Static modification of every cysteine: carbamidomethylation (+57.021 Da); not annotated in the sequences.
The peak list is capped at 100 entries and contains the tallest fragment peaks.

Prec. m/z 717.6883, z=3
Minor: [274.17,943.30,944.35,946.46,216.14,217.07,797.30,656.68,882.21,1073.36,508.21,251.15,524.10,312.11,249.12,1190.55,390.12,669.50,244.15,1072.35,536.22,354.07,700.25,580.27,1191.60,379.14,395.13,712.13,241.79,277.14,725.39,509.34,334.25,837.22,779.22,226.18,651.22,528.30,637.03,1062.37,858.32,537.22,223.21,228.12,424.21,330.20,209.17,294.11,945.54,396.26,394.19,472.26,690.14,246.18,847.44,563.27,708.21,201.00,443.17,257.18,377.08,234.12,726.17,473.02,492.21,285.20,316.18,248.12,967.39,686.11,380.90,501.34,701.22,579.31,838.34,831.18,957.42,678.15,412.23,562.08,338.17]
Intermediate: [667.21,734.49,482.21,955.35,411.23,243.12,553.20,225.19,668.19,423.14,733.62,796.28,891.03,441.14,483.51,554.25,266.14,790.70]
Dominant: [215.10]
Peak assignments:
mz,ion
274.17,y2 +VR
411.23,y3 +H
482.21,y4 +A
241.79,y4 2+
553.20,y5 +A
277.14,y5 2+
667.21,y6 +N
796.28,y7 +E
943.30,y8 +F
1072.35,y9 +E
955.35,y16 2+
243.12,b2 +EL
536.22,y5-NH3
779.22,y7-NH3
354.07,b3-H2O
441.14,b4-H2O
215.10,a2
733.62,y12 2+ or b12-H2O 2+
790.70,y13 2+ or b13-H2O 2+
412.23,y3 iso1
668.19,y6 iso1
Best match: ELESLIHQEEFENAAHVR, near certain
Molecular formula: C93H143N27O32; Bonds covered: 9 of 17; Precursor neutral mass: 2150.043 Da; Residues the ladder does not order: E1-L2, E3-E9, V17-R18

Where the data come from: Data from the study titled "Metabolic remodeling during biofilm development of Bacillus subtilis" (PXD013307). organism=Bacillus subtilis subsp. subtilis NCIB 3610 = ATCC 6051 = DSM 10. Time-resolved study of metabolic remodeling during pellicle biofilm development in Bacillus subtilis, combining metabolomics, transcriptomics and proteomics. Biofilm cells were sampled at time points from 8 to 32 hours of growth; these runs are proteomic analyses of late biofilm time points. Experimental condition: strain: NCIB 3610; material: pellicle biofilm cells; time: 32 h. The digest was prepared with trypsin. Fragmentation: HCD. MS2 resolution: low (0.5 m/z tolerance).